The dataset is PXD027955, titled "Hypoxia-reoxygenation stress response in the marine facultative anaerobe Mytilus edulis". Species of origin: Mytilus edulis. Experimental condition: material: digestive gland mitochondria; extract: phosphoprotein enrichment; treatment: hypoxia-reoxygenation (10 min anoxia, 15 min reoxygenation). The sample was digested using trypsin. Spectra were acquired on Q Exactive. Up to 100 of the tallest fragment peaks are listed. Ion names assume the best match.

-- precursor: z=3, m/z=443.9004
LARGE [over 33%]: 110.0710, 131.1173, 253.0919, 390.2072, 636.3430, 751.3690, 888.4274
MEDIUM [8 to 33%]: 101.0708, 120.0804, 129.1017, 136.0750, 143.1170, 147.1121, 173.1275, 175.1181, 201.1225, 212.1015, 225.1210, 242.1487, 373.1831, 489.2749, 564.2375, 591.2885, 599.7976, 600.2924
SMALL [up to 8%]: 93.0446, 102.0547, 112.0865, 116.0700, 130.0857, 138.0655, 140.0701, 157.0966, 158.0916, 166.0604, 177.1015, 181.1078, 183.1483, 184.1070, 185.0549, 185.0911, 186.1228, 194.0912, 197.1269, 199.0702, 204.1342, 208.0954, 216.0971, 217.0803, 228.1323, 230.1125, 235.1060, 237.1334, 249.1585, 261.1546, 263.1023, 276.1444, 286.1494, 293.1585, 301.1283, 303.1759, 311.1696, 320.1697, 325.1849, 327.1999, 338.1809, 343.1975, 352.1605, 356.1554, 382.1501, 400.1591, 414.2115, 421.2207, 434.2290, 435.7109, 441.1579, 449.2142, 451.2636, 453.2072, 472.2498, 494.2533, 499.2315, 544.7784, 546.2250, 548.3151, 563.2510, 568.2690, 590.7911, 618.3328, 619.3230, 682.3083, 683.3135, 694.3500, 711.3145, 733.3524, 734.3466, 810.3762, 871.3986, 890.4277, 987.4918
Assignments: 175.1181 -> y1 +R | 303.1759 -> y2 +Q | 390.2072 -> y3 +S | 489.2749 -> y4 +V | 636.3430 -> y5 +F | 751.3690 -> y6 +D | 888.4274 -> y7 +H | 987.4918 -> y8 +V | 494.2533 -> y8++ | 544.7784 -> y9++ +T | 242.1487 -> b2 +LQ | 343.1975 -> b3 +T | 694.3500 -> b6 +VHD | 158.0916 -> y1-NH3 | 286.1494 -> y2-NH3 | 373.1831 -> y3-NH3 | 472.2498 -> y4-NH3 | 618.3328 -> y5-H2O | 619.3230 -> y5-NH3 | 733.3524 -> y6-H2O | 734.3466 -> y6-NH3 | 871.3986 -> y7-NH3 | 435.7109 -> y7-H2O++ | 599.7976 -> y10-H2O++ | 600.2924 -> y10-NH3++ | 225.1210 -> b2-NH3 | 325.1849 -> b3-H2O | 173.1275 -> internal TV-CO | 201.1225 -> internal TV | 212.1015 -> internal QT-H2O | 216.0971 -> internal SQ | 230.1125 -> internal QT | 235.1060 -> internal DF-CO | 237.1334 -> internal VH | 253.0919 -> internal HD | 263.1023 -> internal DF | 320.1697 -> internal TVH-H2O | 338.1809 -> internal TVH | 352.1605 -> internal VHD | 400.1591 -> internal HDF | 453.2072 -> internal TVHD | 101.0708 -> imm(Q) | 110.0710 -> imm(H) | 112.0865 -> imm(R-NH3) | 120.0804 -> imm(F)
Ranked matches:
#1 LQTVHDFVSQR (almost certain, 99%)
Elemental formula: C58H92N18O18
Error: -3.2 ppm
Matched intensity: 71%
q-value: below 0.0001
From protein: UBX domain-containing protein 4 (MEDL_57082, A0A8S3UFM2)
Location: 46-56
Neutral mass: 1328.679 Da
Stretches of unproven order: L1-Q2